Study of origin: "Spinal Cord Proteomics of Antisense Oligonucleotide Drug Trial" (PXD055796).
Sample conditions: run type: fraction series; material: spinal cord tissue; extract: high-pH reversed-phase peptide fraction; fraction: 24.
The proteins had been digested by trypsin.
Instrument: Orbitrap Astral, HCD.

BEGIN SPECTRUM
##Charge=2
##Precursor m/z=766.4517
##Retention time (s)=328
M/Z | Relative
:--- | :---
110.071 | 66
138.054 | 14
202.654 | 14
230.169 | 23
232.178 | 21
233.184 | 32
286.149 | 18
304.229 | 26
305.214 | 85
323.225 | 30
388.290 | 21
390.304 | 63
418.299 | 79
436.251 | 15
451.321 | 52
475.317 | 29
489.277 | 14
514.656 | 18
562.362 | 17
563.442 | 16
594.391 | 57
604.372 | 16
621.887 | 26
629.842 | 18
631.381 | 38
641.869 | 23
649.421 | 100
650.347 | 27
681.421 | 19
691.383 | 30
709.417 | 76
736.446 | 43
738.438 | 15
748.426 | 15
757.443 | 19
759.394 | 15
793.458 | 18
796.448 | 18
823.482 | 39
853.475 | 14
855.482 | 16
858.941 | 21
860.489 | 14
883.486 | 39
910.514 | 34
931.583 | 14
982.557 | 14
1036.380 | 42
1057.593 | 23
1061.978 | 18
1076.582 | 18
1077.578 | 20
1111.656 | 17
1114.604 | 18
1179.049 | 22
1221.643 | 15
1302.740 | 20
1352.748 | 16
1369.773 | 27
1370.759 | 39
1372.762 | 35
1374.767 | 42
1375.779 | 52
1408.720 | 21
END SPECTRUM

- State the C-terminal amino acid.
  K = lysine.

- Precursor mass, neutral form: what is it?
  Using (m/z − 1.00728) × 2, the mass is 1530.889 Da.

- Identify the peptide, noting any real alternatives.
  [TMTpro]-LGFSSSPTK[TMTpro] [99%]

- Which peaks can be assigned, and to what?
  cleaved tag (305.214), a1 (390.304), b1 (418.299), y1 (451.321), b2 (475.317), a3 (594.391), b3-18 (604.372), y3 (649.421), a4 (681.421), b4 (709.417), y4 (736.446), prec-18^2 (757.443), b5 (796.448), y5 (823.482), a6 (855.482), b6 (883.486), y6 (910.514), y7 (1057.593), y8 (1114.604)